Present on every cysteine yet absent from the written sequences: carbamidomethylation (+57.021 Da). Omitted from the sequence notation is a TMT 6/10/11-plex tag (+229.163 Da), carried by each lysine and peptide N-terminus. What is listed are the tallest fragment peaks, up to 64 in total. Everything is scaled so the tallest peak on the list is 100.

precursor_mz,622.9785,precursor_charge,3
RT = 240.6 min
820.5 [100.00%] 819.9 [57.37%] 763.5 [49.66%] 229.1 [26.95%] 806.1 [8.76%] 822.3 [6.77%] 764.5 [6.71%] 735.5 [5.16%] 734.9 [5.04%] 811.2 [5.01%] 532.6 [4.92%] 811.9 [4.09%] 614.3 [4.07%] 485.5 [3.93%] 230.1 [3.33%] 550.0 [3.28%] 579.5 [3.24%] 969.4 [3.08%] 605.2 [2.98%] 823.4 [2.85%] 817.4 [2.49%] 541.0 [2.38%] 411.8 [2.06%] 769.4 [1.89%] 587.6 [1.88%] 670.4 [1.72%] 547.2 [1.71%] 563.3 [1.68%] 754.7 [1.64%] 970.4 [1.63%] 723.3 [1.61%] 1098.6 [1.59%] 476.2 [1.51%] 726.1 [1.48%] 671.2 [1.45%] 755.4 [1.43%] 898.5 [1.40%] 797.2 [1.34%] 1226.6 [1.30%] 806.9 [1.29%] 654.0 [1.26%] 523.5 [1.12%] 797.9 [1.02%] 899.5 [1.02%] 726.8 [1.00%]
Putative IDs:
1. DAFCVFEQNQGLPL	90%
Formula: C81[13C]4H128N19[15N]O25S
Explained intensity: 47%
Observed mass: 1865.914 Da
Cleavage: one end was not made by the enzyme
Fragment assignments: {"229.1": "y2", "411.8": "b5 2+", "541.0": "b7-H2O 2+", "550.0": "b7 2+", "734.9": "b10 2+", "763.5": "b11 2+", "769.4": "y7", "819.9": "b12 2+", "822.3": "b5", "823.4": "b5 isotope", "969.4": "b6", "970.4": "b6 isotope"}

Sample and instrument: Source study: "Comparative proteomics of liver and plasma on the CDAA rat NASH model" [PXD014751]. The sample material stems from Rattus norvegicus. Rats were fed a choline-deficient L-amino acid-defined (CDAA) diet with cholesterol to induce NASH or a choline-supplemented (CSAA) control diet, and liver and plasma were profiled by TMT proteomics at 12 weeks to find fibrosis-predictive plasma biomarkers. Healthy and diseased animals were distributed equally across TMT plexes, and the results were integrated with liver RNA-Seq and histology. The sample was digested using trypsin. The instrument in this experiment was Orbitrap Fusion Lumos; ions were fragmented by CID. Low-resolution MS/MS; allow 0.5 m/z on fragment masses.